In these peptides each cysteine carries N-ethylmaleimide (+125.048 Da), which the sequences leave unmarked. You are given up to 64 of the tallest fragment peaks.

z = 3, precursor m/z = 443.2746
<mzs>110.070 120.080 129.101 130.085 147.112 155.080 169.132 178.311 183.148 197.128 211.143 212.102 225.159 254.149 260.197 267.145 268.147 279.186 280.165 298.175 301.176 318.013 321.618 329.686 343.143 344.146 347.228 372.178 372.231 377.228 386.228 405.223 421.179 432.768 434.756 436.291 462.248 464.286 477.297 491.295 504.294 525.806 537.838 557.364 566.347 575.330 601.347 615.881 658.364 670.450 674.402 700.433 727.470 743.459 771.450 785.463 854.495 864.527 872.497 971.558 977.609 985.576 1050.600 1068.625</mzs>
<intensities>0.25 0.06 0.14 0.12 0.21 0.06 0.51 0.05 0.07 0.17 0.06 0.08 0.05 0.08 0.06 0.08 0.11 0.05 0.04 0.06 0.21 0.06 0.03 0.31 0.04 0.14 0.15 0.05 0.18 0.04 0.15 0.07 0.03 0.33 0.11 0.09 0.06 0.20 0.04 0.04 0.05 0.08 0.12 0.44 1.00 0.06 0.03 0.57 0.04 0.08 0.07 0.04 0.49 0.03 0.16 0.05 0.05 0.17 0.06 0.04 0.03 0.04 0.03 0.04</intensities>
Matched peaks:
- 147.112: y1
- 260.197: y2
- 347.228: y3
- 557.364: y5
- 279.186: y5^2
- 670.450: y6
- 727.470: y7
- 864.527: y8
- 432.768: y8^2
- 977.609: y9
- 537.838: y10^2
- 566.347: y11^2
- 615.881: y12^2
- 197.128: b2
- 254.149: b3
- 464.286: b5
- 601.347: b6
- 301.176: b6^2
- 658.364: b7
- 329.686: b7^2
- 771.450: b8
- 386.228: b8^2
- 434.756: b9^2
- 491.295: b10^2
- 1068.625: b11
- 129.101: y1-H2O
- 130.085: y1-NH3
- 377.228: b8-H2O^2
- 1050.600: b11-H2O
- 525.806: b11-H2O^2
- 169.132: a2
- 436.291: a5
- 743.459: a8
- 155.080: internal GP
- 183.148: internal PL-CO
- 211.143: internal PL
- 280.165: internal PIS-H2O
- 298.175: internal PIS
- 405.223: internal GPLH
- 110.070: imm(H)
Ranked matches: {"PVGPLHGLPISLK": "firm"}
Mods: none
Formula: C63H106N16O15
Matched intensity: 82%

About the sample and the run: Organisms in this study: Yarrowia lipolytica and Rhodotorula toruloides. The protease used was trypsin. Peptides were fragmented with HCD.